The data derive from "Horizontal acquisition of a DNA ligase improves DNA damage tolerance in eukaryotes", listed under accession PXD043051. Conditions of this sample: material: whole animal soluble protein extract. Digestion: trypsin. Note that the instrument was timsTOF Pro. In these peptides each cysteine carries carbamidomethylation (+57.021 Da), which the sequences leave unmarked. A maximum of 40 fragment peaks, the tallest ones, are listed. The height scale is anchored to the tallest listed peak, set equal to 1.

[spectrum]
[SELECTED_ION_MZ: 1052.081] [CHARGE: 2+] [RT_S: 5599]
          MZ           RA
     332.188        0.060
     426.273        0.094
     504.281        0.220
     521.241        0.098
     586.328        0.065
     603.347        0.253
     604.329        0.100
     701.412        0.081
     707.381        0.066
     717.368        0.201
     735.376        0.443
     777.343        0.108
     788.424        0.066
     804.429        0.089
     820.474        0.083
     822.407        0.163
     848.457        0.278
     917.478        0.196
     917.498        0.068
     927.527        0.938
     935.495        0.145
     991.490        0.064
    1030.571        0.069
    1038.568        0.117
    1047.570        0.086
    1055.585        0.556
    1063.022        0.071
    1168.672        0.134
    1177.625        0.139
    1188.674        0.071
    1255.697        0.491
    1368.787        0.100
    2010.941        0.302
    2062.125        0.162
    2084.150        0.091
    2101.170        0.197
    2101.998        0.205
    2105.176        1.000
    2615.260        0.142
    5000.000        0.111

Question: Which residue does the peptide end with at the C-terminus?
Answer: The residue is lysine (K).

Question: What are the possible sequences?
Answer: {"MLFETLLSLQPQVVATQGK": 0.99}

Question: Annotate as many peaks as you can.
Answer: 332.19 [y3], 504.28 [y5], 521.24 [b4], 586.33 [y6-NH3], 603.35 [y6], 707.38 [a6], 717.37 [b6-H2O], 735.38 [b6], 848.46 [b7], 917.48 [b8-H2O], 927.53 [y9], 935.50 [b8], 1030.57 [b9-H2O], 1038.57 [y10-NH3], 1055.59 [y10], 1168.67 [y11], 1255.70 [y12], 1368.79 [y13]

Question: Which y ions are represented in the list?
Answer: y3, y5, y6, y9, y10, y11, y12 and y13.

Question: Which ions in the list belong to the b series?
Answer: b4, b6, b7 and b8.

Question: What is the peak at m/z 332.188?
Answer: m/z 332.188 is y3: the last 3 residues (QGK), charge 1+.

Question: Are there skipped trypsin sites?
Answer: The peptide contains none.